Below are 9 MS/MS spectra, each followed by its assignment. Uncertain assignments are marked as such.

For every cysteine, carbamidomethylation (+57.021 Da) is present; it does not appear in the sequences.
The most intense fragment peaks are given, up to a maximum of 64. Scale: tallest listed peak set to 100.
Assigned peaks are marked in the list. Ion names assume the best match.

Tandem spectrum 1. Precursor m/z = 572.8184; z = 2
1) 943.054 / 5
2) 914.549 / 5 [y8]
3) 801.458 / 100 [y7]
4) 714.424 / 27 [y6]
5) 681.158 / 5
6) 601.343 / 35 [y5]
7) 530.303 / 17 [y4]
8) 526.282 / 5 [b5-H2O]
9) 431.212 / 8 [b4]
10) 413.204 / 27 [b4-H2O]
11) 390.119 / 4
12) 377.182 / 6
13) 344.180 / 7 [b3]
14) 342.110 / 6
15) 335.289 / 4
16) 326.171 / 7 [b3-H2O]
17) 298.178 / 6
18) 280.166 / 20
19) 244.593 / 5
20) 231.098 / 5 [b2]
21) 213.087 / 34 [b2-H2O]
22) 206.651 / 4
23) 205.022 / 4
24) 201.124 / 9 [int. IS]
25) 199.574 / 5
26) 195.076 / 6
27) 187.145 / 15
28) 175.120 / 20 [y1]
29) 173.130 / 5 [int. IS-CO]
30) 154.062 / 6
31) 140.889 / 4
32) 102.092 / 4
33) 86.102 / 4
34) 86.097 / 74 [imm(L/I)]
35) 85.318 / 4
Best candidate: [+42.0106]-STISLANLQR
Probability: 0.99
Mods: acetylation on the N-terminus

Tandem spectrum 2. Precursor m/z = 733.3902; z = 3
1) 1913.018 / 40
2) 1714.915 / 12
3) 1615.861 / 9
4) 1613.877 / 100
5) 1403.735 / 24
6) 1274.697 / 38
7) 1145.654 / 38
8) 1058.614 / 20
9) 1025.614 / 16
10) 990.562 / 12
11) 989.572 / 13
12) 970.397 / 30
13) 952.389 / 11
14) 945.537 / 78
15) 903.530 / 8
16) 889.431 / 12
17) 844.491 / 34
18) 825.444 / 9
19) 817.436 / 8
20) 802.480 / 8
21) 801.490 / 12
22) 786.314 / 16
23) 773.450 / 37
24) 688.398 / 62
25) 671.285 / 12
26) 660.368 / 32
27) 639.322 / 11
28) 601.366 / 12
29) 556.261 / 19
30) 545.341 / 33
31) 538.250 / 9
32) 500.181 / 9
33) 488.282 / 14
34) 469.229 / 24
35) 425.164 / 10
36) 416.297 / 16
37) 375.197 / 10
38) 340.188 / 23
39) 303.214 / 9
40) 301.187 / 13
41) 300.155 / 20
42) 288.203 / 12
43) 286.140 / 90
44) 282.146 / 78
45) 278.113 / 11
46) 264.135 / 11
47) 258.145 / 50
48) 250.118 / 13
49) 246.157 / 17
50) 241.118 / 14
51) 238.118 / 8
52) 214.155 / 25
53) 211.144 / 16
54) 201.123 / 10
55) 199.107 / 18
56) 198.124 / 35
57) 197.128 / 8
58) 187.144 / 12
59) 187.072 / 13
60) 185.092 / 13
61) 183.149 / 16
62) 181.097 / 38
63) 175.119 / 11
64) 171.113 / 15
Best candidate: unidentified

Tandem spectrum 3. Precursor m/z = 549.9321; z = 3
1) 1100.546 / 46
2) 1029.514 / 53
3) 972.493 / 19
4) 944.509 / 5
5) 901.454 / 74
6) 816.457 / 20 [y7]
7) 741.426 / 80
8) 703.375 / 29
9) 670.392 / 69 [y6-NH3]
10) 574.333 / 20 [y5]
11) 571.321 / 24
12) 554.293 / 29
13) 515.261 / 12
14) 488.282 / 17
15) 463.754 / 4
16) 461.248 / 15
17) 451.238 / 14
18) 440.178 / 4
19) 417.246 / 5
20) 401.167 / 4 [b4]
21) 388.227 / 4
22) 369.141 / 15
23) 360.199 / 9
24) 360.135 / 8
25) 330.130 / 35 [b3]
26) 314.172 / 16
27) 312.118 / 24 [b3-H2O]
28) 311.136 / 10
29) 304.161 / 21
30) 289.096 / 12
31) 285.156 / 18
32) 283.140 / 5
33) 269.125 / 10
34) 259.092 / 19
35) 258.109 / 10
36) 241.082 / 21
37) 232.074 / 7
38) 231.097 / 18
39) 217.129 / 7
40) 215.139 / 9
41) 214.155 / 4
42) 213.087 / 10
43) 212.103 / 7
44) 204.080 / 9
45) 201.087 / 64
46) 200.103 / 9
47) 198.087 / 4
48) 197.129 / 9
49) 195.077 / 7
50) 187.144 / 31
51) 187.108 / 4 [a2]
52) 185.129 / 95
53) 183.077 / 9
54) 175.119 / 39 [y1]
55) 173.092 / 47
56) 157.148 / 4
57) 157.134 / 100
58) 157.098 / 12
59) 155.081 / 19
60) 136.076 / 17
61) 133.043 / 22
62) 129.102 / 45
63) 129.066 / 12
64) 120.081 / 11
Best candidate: VDDASQTDELTQGIR
Probability: 0.65
Alternatives: something unlisted (0.35)

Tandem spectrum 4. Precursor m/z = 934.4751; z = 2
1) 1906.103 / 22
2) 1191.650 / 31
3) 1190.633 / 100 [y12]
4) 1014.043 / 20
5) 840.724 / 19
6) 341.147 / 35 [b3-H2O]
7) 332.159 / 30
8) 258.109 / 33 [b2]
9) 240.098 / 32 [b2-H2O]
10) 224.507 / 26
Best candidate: EQTFTAPSAATSTFALPK
Probability: 0.60
Alternatives: something unlisted (0.40)

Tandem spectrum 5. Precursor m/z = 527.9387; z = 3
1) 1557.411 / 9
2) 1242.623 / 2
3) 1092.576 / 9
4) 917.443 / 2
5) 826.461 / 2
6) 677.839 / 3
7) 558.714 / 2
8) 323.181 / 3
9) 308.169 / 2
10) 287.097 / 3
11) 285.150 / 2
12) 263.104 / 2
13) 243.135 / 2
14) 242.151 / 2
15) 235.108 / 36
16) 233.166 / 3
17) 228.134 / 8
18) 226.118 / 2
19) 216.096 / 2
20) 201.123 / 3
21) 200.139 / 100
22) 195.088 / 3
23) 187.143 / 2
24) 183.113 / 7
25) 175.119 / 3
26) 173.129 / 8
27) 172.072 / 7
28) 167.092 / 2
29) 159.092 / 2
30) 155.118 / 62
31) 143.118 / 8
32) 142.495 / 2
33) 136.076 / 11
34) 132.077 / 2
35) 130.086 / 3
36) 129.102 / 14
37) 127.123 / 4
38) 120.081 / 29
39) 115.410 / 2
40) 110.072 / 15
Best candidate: no peptide assigned

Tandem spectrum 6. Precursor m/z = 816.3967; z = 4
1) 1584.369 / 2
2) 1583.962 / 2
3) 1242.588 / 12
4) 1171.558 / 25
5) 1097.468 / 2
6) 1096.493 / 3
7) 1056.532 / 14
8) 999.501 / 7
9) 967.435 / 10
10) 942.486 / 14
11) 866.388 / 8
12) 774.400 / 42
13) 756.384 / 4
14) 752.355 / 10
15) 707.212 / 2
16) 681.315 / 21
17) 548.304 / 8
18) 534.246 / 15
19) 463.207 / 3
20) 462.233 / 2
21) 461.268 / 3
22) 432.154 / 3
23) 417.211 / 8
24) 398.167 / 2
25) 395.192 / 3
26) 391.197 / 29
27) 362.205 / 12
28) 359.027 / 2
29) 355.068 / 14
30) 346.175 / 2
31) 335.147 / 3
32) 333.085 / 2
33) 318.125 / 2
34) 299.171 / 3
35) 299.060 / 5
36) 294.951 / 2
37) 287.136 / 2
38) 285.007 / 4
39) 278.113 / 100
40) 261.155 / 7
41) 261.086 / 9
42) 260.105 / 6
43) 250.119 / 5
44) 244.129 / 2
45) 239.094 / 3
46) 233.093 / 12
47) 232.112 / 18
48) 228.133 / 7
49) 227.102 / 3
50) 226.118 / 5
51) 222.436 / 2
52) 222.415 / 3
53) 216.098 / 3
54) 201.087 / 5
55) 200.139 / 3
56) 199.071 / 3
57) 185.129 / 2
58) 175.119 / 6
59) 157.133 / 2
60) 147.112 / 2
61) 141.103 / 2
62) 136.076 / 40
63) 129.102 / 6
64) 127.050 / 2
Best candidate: unidentified

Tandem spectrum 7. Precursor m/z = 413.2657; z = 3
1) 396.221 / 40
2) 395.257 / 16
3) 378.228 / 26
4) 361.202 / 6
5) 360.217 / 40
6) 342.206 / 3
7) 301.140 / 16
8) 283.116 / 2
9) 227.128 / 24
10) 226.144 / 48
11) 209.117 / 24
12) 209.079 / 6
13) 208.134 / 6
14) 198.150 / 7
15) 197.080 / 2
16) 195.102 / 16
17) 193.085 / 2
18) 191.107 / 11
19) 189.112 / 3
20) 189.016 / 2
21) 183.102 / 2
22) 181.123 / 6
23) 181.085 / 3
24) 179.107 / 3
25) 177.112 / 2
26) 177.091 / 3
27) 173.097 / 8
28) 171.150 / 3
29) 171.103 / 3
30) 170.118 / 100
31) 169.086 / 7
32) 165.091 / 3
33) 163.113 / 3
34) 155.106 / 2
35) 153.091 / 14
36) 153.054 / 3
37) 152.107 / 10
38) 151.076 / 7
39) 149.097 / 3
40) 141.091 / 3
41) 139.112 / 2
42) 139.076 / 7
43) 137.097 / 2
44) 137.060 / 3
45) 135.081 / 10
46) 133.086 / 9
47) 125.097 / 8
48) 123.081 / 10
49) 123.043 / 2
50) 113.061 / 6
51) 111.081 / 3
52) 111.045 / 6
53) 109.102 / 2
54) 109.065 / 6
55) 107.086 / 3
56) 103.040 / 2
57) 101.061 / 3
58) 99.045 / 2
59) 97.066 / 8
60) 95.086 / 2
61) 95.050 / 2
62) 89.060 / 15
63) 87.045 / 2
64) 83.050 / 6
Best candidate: no confident match

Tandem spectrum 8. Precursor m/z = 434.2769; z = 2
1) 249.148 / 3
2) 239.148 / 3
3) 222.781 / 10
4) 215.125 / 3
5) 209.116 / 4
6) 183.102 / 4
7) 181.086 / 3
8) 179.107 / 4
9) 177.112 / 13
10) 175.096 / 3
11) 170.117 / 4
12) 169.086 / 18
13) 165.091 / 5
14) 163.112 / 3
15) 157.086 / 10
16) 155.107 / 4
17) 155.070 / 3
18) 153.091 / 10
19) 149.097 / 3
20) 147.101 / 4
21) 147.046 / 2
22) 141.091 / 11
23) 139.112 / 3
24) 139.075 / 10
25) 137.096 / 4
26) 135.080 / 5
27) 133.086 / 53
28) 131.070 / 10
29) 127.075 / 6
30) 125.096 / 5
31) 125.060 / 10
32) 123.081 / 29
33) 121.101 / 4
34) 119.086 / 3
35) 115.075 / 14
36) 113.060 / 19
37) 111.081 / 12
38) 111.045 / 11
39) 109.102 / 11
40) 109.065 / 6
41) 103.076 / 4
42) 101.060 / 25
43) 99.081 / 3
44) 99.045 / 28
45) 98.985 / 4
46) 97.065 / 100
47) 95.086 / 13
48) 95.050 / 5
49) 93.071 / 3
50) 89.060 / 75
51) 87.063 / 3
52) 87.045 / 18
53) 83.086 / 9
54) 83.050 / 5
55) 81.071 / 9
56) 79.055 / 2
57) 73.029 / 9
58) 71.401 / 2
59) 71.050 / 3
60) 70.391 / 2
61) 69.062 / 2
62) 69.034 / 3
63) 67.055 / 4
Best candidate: unassigned

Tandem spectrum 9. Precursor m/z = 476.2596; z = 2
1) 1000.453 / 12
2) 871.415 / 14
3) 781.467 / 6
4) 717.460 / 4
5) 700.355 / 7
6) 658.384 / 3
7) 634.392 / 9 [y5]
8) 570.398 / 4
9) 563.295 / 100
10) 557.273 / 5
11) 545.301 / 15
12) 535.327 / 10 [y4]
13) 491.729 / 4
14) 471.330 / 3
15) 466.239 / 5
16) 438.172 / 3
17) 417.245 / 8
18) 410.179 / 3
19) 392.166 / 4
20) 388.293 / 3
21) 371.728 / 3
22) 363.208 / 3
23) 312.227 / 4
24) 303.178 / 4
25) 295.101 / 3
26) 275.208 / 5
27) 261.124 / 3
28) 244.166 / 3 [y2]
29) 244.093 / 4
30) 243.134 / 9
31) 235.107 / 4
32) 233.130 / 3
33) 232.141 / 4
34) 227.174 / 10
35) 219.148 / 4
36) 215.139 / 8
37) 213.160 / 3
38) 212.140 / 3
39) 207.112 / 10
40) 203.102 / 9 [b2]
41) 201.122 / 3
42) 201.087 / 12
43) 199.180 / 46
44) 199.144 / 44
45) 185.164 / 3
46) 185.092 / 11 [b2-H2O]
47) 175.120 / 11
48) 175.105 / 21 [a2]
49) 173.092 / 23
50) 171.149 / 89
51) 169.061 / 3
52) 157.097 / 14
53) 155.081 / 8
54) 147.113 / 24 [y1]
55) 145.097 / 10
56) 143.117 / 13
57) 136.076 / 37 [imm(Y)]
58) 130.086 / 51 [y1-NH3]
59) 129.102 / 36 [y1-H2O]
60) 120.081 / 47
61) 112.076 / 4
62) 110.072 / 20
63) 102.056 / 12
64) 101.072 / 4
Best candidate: TTDVYKPK
Probability: 0.60
Alternatives: something unlisted (0.40)

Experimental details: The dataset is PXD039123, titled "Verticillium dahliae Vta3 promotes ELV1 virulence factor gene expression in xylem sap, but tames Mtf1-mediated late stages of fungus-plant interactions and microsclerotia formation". Sample: Verticillium dahliae JR2. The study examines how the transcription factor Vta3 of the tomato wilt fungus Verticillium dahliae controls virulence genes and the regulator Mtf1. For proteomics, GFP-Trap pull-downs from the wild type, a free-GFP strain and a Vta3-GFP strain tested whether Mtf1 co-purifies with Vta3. The sample was digested using trypsin. The instrument used was Q Exactive HF. Where isotope peaks gave a fragment's charge, it was converted to its singly charged m/z.